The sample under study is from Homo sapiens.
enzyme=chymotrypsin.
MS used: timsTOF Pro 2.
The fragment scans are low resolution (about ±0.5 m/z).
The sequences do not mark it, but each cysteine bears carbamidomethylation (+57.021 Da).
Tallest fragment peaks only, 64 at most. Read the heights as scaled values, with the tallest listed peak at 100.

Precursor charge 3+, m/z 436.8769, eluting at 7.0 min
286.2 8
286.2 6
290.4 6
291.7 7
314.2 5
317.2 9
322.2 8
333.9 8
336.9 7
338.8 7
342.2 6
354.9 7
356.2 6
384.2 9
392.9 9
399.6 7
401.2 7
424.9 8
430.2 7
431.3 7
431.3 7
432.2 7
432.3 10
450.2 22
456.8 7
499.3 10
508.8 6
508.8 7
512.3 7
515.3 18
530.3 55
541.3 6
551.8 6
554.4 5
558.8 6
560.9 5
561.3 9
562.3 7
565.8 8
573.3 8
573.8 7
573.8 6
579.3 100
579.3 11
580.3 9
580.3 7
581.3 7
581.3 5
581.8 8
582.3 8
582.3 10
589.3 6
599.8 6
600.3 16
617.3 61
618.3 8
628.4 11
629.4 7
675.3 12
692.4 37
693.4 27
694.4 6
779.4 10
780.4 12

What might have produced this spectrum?
KGTNESLERQM[Oxidation] (99%)

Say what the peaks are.
b(4)-NH3 (384.2), b(4) (401.2), y(3)-H2O (432.3), y(3) (450.2), b(9)-H2O 2+ (499.3), b(5) (530.3), y(4)-H2O (561.3), y(4) (579.3), b(6)-NH3 (600.3), b(6) (617.3), b(6) isotope (618.3), y(5)-NH3 (675.3), y(5) (692.4), y(6) (779.4)

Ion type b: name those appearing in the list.
b4, b5 and b6.